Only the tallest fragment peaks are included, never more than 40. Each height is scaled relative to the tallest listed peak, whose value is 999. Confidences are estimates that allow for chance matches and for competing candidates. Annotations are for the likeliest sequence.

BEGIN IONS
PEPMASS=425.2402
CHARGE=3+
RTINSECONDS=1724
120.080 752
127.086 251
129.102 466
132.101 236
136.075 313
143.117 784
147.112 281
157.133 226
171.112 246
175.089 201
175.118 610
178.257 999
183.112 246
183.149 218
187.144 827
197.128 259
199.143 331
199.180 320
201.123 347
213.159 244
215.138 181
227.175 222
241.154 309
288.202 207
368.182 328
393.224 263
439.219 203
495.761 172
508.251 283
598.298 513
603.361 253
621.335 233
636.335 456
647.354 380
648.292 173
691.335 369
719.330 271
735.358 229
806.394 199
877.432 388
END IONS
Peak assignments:
y1 +R 175.118
y4 +YYP 598.298
y5 +H 735.358
y5^2 368.182
y6 +A 806.394
y7 +A 877.432
y7^2 439.219
y8^2 +L 495.761
b2 +AV 171.112
a2 143.117
internal-LAAH 393.224
Imm-Y 136.075
ID: AVLLAAHYYPR
Probability correct: 99%
Modified residues: none
Elemental formula: C61H92N16O14
Precursor mass error: +0.7 ppm
Explained intensity: 31%
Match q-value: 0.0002

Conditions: Digested with trypsin. Spectra were acquired by HCD fragmentation; the instrument was Orbitrap Fusion Lumos.